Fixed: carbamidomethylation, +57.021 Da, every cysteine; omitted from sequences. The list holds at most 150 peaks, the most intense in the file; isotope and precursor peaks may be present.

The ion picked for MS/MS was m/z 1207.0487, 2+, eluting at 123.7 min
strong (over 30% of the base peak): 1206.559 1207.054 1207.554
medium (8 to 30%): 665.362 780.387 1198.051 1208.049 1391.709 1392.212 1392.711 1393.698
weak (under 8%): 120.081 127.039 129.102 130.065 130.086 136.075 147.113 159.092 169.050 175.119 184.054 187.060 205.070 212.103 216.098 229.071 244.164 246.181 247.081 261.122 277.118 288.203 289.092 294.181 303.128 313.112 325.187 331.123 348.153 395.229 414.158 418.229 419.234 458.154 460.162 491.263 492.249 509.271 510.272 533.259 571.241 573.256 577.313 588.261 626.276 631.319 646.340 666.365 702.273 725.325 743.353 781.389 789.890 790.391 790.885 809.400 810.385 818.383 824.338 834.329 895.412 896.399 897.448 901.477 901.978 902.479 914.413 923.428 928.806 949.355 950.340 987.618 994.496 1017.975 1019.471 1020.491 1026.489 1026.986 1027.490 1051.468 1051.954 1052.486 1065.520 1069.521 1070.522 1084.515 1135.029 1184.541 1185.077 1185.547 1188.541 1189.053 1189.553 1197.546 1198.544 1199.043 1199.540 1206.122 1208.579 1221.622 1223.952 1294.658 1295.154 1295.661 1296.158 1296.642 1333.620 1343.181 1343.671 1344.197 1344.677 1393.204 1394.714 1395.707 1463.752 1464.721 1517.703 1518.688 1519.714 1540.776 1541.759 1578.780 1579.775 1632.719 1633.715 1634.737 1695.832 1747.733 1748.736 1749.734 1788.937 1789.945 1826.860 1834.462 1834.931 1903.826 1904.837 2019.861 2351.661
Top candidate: GSTDNLMDDIERAVDDGVNTFK at M+1
Est. probability: 90%
PTMs: none
Chemical formula: C99H158N28O40S
Theoretical neutral mass: 2411.0911 Da
From protein: T-complex protein 1 subunit theta (CCT8, P50990)
Residues: 379-400
Protein's organism: Homo sapiens
Measured neutral mass: 2412.083 Da (M+1 peak)
Stretches of unproven order: G1-D4, N5-L6, M7-D8, I10-E11, A13-V14, G17-V18
Fragment annotation: F immonium (120.081); y1-18 (129.102); y1-17 (130.086); y1 (147.113); int. NT (216.098); y2 (294.181); int. TDN-18 (313.112); int. TDN (331.123); y3 (395.229); b5-17 (458.154); y4-18 (491.263); y4-17 (492.249); y4 (509.271); y4 13C (510.272); b6-17 (571.241); b6 (588.261); y6 (665.362); y6 13C (666.365); b7-17 (702.273); y7 (780.387); y7 13C (781.389); y14(2+) (789.890); y14(2+) 13C (790.391); b8 (834.329); y8 (895.412); b9 (949.355); y18-17(2+) (1017.975); y18(2+) (1026.489); y18(2+) 13C (1026.986); y18(2+) 13C2 (1027.490); y10 (1065.520); prec-18(2+) (1197.546); prec-18(2+) 13C (1198.051); prec-18(2+) 13C2 (1198.544); prec-18(2+) 13C3 (1199.043); prec(2+) (1206.559); prec(2+) 13C (1207.054); prec(2+) 13C2 (1207.554); prec(2+) 13C3 (1208.049); y11 (1221.622); y13 (1463.752); b14 (1517.703); y14 (1578.780); y14 13C (1579.775); b15 (1632.719); b15 13C (1633.715); b16 (1747.733); b16 13C (1748.736); b16 13C2 (1749.734); b18 (1903.826); b18 13C (1904.837)

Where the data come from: Taxon: Homo sapiens. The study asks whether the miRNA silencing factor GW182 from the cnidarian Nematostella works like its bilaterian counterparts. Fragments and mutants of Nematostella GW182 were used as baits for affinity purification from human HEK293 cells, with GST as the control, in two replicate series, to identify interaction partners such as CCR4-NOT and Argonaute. Sample conditions: strain: HEK293; material: cells; method: affinity purification LC-MS/MS, Q Exactive. Peptides were generated by digestion with trypsin. Peptides were fragmented with HCD.